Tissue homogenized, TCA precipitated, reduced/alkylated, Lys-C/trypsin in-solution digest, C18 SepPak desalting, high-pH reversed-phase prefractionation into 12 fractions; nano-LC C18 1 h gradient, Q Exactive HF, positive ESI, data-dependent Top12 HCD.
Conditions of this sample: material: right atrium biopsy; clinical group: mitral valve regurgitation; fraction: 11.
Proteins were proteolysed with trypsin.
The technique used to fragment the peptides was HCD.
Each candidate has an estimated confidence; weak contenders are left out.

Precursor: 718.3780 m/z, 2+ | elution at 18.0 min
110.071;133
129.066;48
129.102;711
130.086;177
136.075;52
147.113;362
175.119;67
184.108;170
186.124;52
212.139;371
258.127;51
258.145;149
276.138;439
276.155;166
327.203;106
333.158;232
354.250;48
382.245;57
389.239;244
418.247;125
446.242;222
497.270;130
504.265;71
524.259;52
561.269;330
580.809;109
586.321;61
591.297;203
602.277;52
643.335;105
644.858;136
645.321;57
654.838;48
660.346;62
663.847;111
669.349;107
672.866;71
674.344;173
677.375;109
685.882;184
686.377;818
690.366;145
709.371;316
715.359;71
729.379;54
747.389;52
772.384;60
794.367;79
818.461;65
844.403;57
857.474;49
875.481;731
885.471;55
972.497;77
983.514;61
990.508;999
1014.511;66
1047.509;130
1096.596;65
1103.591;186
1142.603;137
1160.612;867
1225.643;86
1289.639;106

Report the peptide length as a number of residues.
It has 13 residues.

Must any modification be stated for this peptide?
Modified: yes (oxidation on M1 and deamidation on N5).

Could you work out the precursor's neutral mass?
First m/z − 1.00728, then × 2: 1434.741 Da.

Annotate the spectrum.
147.113 = y1, 276.155 = y2, 389.239 = y3, 504.265 = y4, 591.297 = y5, 690.366 = y6, 818.461 = y7, 875.481 = y8, 990.508 = y9, 1103.591 = y10, 644.858 = y12++, 276.138 = b2, 333.158 = b3, 446.242 = b4, 561.269 = b5, 1047.509 = b10, 524.259 = b10++, 1289.639 = b12, 645.321 = b12++, 129.102 = y1-H2O, 130.086 = y1-NH3, 258.145 = y2-H2O, 857.474 = y8-H2O, 972.497 = y9-H2O, 212.139 = b2-CH4SO, 258.127 = b2-H2O, 382.245 = b4-CH4SO, 497.270 = b5-CH4SO, 983.514 = b10-CH4SO, 1096.596 = b11-CH4SO, 1225.643 = b12-CH4SO, 418.247 = a4, 686.377 = prec-CH4SO++, 709.371 = prec-H2O++, 186.124 = internal KG

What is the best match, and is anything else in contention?
* M[+15.9949]KGLN[+0.9840]GKVSDLEK (prob. 99%)